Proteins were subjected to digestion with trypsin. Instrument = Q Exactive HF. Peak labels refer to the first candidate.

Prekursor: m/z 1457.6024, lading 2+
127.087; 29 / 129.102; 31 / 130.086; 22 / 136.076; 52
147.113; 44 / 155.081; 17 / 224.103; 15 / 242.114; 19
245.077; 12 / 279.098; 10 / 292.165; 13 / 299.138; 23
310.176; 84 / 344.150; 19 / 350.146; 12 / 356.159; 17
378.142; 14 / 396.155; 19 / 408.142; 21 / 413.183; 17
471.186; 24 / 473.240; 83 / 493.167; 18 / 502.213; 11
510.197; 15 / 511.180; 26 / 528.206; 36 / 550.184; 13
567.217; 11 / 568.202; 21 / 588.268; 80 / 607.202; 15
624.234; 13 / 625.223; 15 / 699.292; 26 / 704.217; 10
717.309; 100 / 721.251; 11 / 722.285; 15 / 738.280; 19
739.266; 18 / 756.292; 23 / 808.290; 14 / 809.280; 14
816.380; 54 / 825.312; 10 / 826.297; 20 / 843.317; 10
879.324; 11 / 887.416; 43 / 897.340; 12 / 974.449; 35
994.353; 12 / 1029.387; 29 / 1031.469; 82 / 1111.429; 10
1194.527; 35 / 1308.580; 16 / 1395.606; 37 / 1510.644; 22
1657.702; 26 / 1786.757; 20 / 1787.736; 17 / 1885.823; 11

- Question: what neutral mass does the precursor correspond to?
  Computed: 2913.190 Da. Method: (m/z − 1.00728) × 2.

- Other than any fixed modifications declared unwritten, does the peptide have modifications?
  Negative.

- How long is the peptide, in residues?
  Length: 28 residues.

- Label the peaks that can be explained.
  147.113 = y1; 310.176 = y2; 473.240 = y3; 588.268 = y4; 717.309 = y5; 816.380 = y6; 887.416 = y7; 974.449 = y8; 1031.469 = y9; 1194.527 = y10; 1308.580 = y11; 1395.606 = y12; 1510.644 = y13; 1657.702 = y14; 1786.757 = y15; 1885.823 = y16; 155.081 = b2; 242.114 = b3; 299.138 = b4; 528.206 = b6; 756.292 = b9; 843.317 = b10; 1029.387 = b12; 129.102 = y1-H2O; 130.086 = y1-NH3; 292.165 = y2-H2O; 224.103 = b3-H2O; 396.155 = b5-NH3; 510.197 = b6-H2O; 511.180 = b6-NH3; 567.217 = b7-H2O; 568.202 = b7-NH3; 624.234 = b8-H2O; 625.223 = b8-NH3; 738.280 = b9-H2O; 739.266 = b9-NH3; 825.312 = b10-H2O; 826.297 = b10-NH3; 897.340 = b11-NH3; 1111.429 = b13-NH3; 127.087 = a2; 245.077 = internal ED; 279.098 = internal DY; 356.159 = internal PSGN; 408.142 = internal EDY; 471.186 = internal PSGND; 136.076 = Y immonium

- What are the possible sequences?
  GPSGNDGGNSADVEFDSNYGSAVEDYYK (firm)

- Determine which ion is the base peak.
  The peak at m/z 717.309 is y5: the last 5 residues (EDYYK), charge 1+.

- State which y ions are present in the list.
  y1, y2, y3, y4, y5, y6, y7, y8, y9, y10, y11, y12, y13, y14, y15 and y16.

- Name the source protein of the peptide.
  GPI anchored protein, putative (NFIA_106410, A1CX01, Neosartorya fischeri), residues 512 to 539.

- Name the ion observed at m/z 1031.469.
  m/z 1031.469 represents y9, namely the last 9 residues (GSAVEDYYK), charge 1+.